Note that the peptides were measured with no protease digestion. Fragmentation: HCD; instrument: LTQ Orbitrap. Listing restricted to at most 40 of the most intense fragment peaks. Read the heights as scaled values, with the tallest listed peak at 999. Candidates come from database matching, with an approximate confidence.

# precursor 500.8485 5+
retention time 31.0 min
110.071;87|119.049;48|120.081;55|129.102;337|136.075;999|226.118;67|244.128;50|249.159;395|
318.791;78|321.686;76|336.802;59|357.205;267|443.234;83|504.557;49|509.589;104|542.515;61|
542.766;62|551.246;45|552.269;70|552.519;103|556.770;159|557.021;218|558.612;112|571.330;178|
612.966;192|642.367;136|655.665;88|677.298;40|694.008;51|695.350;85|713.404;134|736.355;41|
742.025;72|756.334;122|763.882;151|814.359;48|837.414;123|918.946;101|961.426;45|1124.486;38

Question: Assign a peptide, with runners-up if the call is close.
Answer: YIGSDKYFHARGNYDAAKRGPGG
Probability correct: 0.99

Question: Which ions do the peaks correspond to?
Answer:
136.075 → Imm-Y
249.159 → a2
357.205 → y8++
612.966 → y17+++
571.330 → y6
763.882 → y15++
642.367 → y7
713.404 → y8
837.414 → y16++
558.612 → y16+++
509.589 → y15+++
918.946 → y17++
655.665 → y18+++
110.071 → Imm-H
695.350 → y14++
443.234 → y5
321.686 → y7++
742.025 → y21+++
120.081 → Imm-F
694.008 → y19+++
244.128 → internal DK

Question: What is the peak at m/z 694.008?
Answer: Identity of m/z 694.008: y19+++ - the last 19 residues (DKYFHARGNYDAAKRGPGG), charge 3+.

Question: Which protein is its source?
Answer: Serum amyloid A-1 protein (SAA1, P0DJI8), residues 47 to 69 (not unique: other genes encoding it, 1).